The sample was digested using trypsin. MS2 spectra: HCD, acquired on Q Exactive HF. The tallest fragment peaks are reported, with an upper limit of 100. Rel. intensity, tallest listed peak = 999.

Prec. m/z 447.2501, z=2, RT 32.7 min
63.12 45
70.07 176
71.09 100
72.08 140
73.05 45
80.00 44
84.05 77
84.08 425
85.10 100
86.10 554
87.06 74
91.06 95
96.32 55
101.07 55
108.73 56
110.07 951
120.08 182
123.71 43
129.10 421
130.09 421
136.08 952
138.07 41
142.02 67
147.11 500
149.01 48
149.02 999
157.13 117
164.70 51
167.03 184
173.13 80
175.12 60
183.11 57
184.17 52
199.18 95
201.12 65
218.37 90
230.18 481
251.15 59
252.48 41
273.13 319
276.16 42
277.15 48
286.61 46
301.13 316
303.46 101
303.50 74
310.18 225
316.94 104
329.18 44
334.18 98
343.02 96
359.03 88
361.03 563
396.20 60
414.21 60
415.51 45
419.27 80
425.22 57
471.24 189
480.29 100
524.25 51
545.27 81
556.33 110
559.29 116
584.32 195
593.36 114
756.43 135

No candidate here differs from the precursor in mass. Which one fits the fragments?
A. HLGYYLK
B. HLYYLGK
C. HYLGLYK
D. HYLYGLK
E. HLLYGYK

Select C (HYLGLYK). Compare the matched b and y ions: 4 for A, 5 for B, 9 for C, 6 for D and 5 for E.

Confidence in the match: near certain
Peaks accounted for: Y immonium = 136.08; H immonium = 110.07; L/I immonium = 86.10; y1 = 147.11; K-NH3 immonium = 84.08; y1-H2O = 129.10; y1-NH3 = 130.09; a2 = 273.13; b2 = 301.13; y2 = 310.18; b5 = 584.32; b4 = 471.24; y6 = 756.43; y5 = 593.36; a5 = 556.33; y4 = 480.29; YLG internal = 334.18; b3 = 414.21; b3-H2O = 396.20; YL internal = 277.15